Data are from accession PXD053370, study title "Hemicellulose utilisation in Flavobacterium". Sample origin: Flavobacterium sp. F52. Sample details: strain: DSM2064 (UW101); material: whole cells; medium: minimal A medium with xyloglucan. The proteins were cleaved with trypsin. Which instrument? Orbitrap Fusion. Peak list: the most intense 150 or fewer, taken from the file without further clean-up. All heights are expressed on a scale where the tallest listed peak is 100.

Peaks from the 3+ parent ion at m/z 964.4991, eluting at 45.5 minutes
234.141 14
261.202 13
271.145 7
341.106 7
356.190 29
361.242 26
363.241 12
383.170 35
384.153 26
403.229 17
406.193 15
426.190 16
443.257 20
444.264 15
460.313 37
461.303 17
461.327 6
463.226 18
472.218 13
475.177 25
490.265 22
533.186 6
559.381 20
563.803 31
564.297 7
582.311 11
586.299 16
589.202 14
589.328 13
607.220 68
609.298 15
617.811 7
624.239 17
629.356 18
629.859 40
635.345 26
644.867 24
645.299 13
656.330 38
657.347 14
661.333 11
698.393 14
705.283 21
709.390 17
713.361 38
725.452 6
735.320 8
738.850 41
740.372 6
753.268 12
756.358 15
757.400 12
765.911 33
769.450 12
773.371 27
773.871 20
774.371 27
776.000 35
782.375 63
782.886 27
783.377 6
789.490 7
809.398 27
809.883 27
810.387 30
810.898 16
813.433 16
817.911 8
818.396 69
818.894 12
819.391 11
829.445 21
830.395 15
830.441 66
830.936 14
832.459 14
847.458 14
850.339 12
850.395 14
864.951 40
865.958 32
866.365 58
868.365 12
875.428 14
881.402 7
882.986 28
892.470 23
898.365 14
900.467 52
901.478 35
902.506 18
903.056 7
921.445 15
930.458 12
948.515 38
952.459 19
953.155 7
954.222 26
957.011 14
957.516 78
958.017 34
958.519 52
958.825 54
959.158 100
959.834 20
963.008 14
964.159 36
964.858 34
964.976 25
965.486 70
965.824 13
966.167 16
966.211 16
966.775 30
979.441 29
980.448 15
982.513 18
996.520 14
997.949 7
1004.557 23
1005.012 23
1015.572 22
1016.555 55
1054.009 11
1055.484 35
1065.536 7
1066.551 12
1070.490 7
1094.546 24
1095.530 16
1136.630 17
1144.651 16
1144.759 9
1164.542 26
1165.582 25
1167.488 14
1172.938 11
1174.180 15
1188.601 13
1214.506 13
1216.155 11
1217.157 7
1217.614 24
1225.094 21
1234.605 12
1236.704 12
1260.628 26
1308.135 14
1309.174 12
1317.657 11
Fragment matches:
LQN internal	356.190
y3	361.242
YLE internal	406.193
y8-NH3^2+	443.257
y4	460.313
y5	559.381
y10-H2O^2+	563.803
y10-NH3^2+	564.297
b6-NH3	607.220
b6	624.239
y11^2+	629.356
y15^2+	829.445
y16^2+	864.951
b8	866.365
y17^2+	900.467
y8	902.506
y18-NH3^2+	948.515
y18^2+	957.011
precursor-NH3^3+	958.825
precursor-NH3^3+ iso1	959.158
b9	979.441
b9 iso1	980.448
y19-H2O^2+	1004.557
y9	1016.555
y22^2+	1216.155
b12	1234.605
Assignment: SGMANYLEIIAAQNSALQNDLDVVTIK
Conf.: probable, 90%
Mods: none
Precursor error: +0.3 ppm
Matched intensity: 25%
Backbone bonds with an ion: 13 of 26
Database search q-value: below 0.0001
Observed mass: 2890.475 Da